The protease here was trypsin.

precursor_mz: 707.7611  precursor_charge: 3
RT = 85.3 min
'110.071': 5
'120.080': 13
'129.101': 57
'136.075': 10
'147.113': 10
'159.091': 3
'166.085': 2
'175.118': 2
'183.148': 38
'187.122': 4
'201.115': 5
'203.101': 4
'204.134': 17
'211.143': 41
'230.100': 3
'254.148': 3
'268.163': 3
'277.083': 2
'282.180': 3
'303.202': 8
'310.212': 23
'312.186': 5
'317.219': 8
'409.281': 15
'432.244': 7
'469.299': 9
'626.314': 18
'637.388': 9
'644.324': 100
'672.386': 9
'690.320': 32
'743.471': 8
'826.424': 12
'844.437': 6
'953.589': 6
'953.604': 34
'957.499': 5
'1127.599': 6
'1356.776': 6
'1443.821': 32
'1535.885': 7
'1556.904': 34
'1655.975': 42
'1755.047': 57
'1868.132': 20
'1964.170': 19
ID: GVPLVVISSGMKPIIEALIGK
Estimated confidence: 99%
Precursor mass error: -1.3 ppm
Bond coverage: 11 of 20
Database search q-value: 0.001
Measured neutral mass: 2120.261 Da
Stretches of unproven order: G1-P3, S9-K12, P13-I14, I15-L18
Peak identities:
  129.101 a_2
  147.113 y_1
  183.148 PL-CO internal
  204.134 y_2
  211.143 PL internal
  254.148 b_3
  310.212 VPL internal
  317.219 y_3
  409.281 VPLV internal
  637.388 PIIEAL internal
  743.471 y_7
  953.604 y_9
  1356.776 y_13
  1443.821 y_14
  1556.904 y_15
  1655.975 y_16
  1755.047 y_17
  1868.132 y_18